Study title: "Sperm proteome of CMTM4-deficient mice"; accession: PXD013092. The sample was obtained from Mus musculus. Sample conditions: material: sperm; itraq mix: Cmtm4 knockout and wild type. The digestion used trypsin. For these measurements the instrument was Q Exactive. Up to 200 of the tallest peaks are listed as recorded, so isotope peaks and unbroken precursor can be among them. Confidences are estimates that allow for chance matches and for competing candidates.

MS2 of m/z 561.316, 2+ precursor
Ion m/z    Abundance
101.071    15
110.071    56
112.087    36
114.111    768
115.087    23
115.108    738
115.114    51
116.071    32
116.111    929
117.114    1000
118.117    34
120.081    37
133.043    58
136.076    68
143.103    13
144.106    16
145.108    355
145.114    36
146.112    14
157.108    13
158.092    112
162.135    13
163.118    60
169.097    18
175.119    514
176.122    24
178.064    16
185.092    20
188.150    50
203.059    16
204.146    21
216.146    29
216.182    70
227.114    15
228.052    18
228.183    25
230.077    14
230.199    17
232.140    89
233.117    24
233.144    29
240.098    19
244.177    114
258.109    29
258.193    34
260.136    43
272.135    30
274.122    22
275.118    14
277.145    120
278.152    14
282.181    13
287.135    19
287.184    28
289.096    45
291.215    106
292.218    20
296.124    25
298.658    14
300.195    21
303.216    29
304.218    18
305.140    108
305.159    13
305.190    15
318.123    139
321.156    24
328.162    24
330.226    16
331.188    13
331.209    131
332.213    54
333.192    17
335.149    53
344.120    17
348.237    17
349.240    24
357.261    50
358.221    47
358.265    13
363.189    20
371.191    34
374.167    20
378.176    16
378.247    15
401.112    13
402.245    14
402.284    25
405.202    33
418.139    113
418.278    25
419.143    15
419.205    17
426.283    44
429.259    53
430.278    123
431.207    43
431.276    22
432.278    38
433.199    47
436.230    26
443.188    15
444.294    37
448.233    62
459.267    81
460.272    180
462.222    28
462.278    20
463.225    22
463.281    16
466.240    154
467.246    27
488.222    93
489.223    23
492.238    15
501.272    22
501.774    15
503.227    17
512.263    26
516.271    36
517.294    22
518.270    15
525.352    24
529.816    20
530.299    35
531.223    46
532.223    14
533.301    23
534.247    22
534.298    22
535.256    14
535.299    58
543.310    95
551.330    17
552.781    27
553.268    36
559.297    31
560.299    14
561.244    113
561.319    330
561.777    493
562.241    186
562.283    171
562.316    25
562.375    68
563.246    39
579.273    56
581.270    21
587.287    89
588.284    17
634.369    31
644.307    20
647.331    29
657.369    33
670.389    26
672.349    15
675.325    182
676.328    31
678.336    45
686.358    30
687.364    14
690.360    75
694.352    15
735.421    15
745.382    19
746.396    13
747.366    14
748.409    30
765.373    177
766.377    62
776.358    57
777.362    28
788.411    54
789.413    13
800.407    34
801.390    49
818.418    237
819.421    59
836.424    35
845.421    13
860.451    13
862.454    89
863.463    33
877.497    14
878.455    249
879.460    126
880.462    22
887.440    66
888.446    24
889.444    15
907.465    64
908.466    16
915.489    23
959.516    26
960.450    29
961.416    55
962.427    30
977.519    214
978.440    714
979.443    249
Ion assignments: 175.119 is y1+ +R; 492.238 is y4+ +TSE; 579.273 is y5+ +S; 678.336 is y6+ +V; 765.373 is y7+ +S; 878.455 is y8+ +I; 244.177 is b1+ +(+144.10)-V; 357.261 is b2+ +I; 444.294 is b3+ +S; 157.108 is y1-H2O+; 158.092 is y1-NH3+; 287.135 is y2-NH3+; 374.167 is y3-NH3+; 747.366 is y7-H2O+; 860.451 is y8-H2O+; 426.283 is b3-H2O+; 525.352 is b4-H2O+; 216.182 is a1+; 561.319 is prec++; 112.087 is R-NH3 immonium; 145.108 is whole tag; 114.111 is reporter; 115.108 is reporter; 115.114 is reporter; 116.111 is reporter; 117.114 is reporter; 118.117 is reporter isotope; 146.112 is whole tag isotope; 176.122 is y1+ isotope; 358.265 is b2+ isotope; 766.377 is y7+ isotope; 879.460 is y8+ isotope; 880.462 is y8+ 2nd isotope
First choice: (+144.10)-VISVSTSER (confidence 0.98)
Elemental formula: C44[13C]3H84N13[15N]O17
Calculated monoisotopic mass: 1120.6210 Da
Intensity explained: 42%
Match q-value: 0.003
Neutral mass: 1120.617 Da